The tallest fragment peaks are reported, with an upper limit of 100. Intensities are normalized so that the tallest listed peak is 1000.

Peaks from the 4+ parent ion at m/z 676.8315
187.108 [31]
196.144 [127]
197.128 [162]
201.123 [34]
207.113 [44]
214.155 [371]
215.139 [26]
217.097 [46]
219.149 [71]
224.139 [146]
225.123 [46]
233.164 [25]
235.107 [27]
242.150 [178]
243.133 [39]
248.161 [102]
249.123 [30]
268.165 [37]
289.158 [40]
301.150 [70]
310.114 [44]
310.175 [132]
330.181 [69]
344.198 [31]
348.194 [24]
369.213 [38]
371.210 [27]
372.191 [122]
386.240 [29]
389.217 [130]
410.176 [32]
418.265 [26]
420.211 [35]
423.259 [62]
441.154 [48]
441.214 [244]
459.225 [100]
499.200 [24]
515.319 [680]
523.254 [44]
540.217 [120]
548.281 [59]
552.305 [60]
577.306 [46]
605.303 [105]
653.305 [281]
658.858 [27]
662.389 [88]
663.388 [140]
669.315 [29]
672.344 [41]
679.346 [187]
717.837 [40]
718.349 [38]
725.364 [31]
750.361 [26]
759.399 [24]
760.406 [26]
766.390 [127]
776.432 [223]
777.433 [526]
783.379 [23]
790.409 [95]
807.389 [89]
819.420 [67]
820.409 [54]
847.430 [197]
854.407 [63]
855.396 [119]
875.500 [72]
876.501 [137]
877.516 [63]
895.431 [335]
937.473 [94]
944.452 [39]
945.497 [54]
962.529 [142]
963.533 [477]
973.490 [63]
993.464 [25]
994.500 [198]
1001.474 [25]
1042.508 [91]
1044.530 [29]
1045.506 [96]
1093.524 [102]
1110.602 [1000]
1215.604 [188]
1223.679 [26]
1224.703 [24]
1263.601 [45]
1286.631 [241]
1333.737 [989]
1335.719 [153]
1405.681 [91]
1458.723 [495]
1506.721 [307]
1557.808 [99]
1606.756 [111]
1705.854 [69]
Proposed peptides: none found
Measured neutral mass: 2703.297 Da

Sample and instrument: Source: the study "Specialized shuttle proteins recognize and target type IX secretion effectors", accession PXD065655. In terms of species, the sample is from Flavobacterium johnsoniae. Recorded for this sample: strain: CJ1827 (streptomycin-resistant derivative of ATCC 17061); material: cell lysate; medium: Casitone Yeast Extract (CYE); extract: anti-GFP co-immunoprecipitation after DSSO cross-linking. Peptides were generated by digestion with trypsin. Acquisition instrument: Q Exactive Plus. Fragments with a clear isotope pattern were recalculated as singly charged ions.